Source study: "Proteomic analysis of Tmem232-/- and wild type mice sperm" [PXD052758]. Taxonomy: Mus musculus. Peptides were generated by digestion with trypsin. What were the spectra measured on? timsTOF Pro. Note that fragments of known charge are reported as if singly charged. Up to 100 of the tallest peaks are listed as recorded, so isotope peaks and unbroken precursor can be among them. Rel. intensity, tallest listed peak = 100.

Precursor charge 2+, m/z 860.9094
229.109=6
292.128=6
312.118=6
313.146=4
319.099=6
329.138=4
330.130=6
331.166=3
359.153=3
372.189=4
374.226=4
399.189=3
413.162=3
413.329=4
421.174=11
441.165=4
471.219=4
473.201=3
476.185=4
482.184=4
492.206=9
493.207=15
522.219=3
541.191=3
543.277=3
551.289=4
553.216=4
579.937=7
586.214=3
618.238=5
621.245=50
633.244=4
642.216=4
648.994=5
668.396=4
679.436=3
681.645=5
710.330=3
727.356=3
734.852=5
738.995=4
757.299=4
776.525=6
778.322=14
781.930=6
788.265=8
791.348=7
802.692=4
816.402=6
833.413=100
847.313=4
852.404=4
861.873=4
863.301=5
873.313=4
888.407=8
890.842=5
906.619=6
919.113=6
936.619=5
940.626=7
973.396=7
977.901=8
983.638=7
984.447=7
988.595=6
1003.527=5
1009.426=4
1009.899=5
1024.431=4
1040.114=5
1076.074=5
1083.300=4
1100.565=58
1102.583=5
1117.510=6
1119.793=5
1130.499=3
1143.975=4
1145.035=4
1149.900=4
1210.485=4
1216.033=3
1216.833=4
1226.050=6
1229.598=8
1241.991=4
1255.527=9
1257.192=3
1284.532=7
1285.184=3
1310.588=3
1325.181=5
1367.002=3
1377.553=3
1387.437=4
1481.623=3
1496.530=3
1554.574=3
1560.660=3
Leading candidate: YQEAEPGIPGSTTSQR
P(correct): 90%
Modified residues: none | Elemental formula: C72H113N21O28 | Error: -1.2 ppm | Matched intensity: 40% | From protein: Splicing regulator ARVCF (Arvcf, P98203) | Organism: Mus musculus | Observed mass: 1719.804 Da
Matched peaks:
833.41 y8
1003.53 y10
1100.57 y11
1229.60 y12
292.13 b2
421.17 b3
492.21 b4
621.25 b5
888.41 b8
757.30 b7-H2O
852.40 prec-NH3++
312.12 internal EAE-H2O
330.13 internal EAE